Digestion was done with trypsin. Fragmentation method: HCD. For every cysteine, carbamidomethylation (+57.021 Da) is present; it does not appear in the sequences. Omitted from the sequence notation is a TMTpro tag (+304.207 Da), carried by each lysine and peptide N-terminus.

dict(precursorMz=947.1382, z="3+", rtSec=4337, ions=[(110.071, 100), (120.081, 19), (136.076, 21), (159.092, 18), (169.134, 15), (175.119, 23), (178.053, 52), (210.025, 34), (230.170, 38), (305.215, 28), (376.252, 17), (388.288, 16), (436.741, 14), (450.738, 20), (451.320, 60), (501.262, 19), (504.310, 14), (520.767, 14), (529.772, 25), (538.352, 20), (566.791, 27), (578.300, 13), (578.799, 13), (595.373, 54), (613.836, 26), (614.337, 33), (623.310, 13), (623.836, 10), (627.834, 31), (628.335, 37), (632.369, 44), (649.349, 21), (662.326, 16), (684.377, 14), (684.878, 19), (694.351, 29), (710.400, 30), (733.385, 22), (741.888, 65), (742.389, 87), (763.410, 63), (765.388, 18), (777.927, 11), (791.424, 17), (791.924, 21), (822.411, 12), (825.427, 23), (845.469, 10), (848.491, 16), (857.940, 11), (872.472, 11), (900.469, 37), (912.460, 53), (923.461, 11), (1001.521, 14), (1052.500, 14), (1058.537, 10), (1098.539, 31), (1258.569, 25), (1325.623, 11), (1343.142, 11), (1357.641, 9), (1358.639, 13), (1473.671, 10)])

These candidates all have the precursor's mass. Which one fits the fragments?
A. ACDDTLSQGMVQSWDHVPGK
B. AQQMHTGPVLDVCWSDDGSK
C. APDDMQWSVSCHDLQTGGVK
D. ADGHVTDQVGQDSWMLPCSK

It is B, AQQMHTGPVLDVCWSDDGSK. Matches (b and y ions) = 2 for A, 24 for B, 2 for C and 3 for D.

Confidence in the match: 0.99
Peak annotations:
110.071	H immonium
159.092	W immonium
305.215	whole tag
376.252	b1
450.738	b5 2+
451.320	y1
501.262	b6 2+
504.310	b2
520.767	b7-H2O 2+
529.772	b7 2+
538.352	y2
578.300	b8 2+
578.799	b8 2+ isotope
595.373	y3
627.834	b9 2+
628.335	b9 2+ isotope
632.369	b3
684.377	b10 2+
684.878	b10 2+ isotope
710.400	y4
741.888	b11 2+
742.389	b11 2+ isotope
763.410	b4
791.424	b12 2+
791.924	b12 2+ isotope
825.427	y5
872.472	a5
900.469	b5
912.460	y6
1001.521	b6
1058.537	b7
1098.539	y7
1258.569	y8
1357.641	y9
1358.639	y9 isotope